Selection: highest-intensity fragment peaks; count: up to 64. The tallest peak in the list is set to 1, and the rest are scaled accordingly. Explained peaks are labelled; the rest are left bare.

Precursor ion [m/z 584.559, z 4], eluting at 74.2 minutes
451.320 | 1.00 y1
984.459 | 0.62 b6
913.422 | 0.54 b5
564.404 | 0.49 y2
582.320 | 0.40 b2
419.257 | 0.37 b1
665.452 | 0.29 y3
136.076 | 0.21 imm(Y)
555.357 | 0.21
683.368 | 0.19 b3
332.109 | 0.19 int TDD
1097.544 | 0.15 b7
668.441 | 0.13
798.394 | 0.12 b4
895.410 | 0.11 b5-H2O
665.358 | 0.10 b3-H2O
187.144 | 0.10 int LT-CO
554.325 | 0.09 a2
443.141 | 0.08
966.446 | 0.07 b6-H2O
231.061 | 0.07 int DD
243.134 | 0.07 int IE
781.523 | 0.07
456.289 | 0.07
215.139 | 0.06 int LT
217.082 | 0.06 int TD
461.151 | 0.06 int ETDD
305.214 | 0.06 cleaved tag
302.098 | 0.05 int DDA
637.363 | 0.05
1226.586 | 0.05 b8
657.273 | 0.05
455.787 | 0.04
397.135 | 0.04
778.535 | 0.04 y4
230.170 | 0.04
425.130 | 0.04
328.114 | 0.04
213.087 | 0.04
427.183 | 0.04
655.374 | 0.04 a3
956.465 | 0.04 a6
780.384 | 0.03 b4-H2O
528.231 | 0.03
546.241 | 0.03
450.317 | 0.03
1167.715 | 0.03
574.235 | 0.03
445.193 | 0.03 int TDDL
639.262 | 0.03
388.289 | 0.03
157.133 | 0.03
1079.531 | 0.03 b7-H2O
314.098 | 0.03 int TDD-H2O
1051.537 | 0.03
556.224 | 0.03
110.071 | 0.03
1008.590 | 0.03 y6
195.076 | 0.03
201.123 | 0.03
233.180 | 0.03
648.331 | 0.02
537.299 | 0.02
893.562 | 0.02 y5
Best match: [+304.2071]-NYTDDAIETDDLTIK[+304.2071] (0.99)
Modified residues: a TMTpro tag on the N-terminus and a TMTpro tag on K15
Elemental formula: C89[13C]14H165N19[15N]4O37
Matched intensity: 81%
Residues whose order the peaks leave open: none

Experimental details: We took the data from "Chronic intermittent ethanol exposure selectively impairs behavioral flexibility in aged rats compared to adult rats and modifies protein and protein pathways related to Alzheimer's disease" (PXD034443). The origin of the sample is Rattus norvegicus. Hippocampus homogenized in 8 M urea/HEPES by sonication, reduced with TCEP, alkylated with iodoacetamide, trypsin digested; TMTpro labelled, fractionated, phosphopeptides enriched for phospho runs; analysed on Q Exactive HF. Experimental condition: material: hippocampus; time: aged (70 weeks old at start); tmt mix: ethanol gavage and water gavage rats; fraction: 13. Proteins were proteolysed with trypsin. The mass spectrometer was Q Exactive HF.